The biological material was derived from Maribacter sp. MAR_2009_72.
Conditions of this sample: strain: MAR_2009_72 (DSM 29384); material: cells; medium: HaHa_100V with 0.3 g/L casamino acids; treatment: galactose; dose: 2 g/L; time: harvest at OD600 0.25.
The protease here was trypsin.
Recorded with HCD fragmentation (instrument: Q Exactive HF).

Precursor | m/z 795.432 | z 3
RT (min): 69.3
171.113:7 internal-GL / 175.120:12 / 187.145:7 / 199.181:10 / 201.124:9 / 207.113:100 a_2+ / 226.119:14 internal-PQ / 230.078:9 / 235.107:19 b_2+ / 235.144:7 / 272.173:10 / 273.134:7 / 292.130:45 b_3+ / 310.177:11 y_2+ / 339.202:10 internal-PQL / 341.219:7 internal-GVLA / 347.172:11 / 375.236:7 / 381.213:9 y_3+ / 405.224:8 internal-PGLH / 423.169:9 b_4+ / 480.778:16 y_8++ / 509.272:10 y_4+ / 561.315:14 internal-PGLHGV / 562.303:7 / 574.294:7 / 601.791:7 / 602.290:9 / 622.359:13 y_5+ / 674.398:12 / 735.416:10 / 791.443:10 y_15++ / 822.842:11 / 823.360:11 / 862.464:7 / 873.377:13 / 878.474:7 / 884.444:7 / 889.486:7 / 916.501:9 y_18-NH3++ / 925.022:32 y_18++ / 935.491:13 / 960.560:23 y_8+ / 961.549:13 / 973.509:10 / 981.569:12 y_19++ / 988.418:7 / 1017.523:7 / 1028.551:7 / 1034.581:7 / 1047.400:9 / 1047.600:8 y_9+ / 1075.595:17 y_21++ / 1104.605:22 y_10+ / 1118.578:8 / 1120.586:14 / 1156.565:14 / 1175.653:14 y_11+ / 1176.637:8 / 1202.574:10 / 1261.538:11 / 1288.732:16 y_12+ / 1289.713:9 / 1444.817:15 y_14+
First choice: SFGMLPGLHGVLAGSPQLLQAYK 99%
PTMs: none